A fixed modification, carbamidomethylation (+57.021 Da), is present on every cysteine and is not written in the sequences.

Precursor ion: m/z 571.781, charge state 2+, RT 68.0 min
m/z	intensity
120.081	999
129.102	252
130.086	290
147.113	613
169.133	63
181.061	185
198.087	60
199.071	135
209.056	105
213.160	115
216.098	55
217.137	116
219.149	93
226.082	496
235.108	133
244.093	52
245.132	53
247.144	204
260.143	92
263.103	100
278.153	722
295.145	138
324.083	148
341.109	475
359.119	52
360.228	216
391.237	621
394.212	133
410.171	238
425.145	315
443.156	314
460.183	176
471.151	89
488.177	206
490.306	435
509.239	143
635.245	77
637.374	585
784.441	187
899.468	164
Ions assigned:
| m/z | ion |
|---|---|
| 147.113 | y(1) +K |
| 278.153 | y(2) +M |
| 391.237 | y(3) +L |
| 490.306 | y(4) +V |
| 637.374 | y(5) +F |
| 784.441 | y(6) +F |
| 899.468 | y(7) +D |
| 244.093 | b(2) +EN |
| 359.119 | b(3) +D |
| 129.102 | y(1)-H2O |
| 130.086 | y(1)-NH3 |
| 260.143 | y(2)-H2O |
| 226.082 | b(2)-H2O |
| 341.109 | b(3)-H2O |
| 488.177 | b(4)-H2O |
| 635.245 | b(5)-H2O |
| 216.098 | a(2) |
| 213.160 | int. VL |
| 217.137 | int. LM-CO |
| 219.149 | int. FV-CO |
| 235.108 | int. DF-CO |
| 245.132 | int. LM |
| 247.144 | int. FV |
| 263.103 | int. DF |
| 295.145 | int. FF |
| 360.228 | int. FVL |
| 394.212 | int. FFV |
| 410.171 | int. DFF |
| 509.239 | int. DFFV |
| 120.081 | Imm-F |
Rank 1: ENDFFVLMK - secure
Modified residues: none
Formula: C53H79N11O15S
Monoisotopic mass: 1141.5478 Da
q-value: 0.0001
Protein match: DUF47 family protein (GQ588_03025, A0A857DHC0)
Residues: 5-13
Organism: Dehalobacter restrictus
Precursor neutral mass: 1141.547 Da

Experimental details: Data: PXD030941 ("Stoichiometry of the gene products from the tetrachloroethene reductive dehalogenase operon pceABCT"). The sample originates from Dehalobacter restrictus. The protease used was trypsin. Recorded with HCD fragmentation (instrument: Orbitrap Exploris 480).